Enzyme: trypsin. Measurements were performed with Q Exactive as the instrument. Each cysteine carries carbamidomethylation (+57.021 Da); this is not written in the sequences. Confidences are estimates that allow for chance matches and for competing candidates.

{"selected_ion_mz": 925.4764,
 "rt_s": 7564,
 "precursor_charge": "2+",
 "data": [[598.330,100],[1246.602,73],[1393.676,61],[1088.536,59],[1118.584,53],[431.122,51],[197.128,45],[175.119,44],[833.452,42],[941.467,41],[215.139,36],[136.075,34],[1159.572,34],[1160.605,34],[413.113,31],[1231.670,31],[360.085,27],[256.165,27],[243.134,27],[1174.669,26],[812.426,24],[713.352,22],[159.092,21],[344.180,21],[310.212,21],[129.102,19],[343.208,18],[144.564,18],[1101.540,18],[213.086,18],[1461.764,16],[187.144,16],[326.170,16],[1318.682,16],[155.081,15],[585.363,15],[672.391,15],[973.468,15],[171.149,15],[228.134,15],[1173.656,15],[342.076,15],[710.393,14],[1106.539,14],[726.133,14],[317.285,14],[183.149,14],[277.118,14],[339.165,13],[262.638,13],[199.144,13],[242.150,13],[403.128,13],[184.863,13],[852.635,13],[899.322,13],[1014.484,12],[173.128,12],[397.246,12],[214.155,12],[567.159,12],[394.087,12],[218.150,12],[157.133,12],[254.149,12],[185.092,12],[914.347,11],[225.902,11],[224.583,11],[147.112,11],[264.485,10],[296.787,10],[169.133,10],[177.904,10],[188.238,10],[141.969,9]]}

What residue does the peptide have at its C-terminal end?
Arginine, symbol R.

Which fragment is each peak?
{"175.119": "y1+", "187.144": "a2+", "197.128": "b2-H2O+", "215.139": "b2+", "310.212": "b3-H2O+", "326.170": "internal TLE-H2O", "343.208": "y3+", "344.180": "internal TLE", "598.330": "y6+", "713.352": "y7+", "812.426": "y8+", "941.467": "y9+", "1088.536": "y10+", "1159.572": "y11+", "1246.602": "y12+", "1393.676": "y13+"}

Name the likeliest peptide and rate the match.
  LTLEFSAFEVDGPTPAR - highly likely, 90%

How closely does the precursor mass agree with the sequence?
m/z calculated: 925.4702. Resulting error: +6.7 ppm.

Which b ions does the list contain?
b2.

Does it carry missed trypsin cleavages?
The peptide contains none.

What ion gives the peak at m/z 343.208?
m/z 343.208, ion y3+, the last 3 residues (PAR), charge 1+.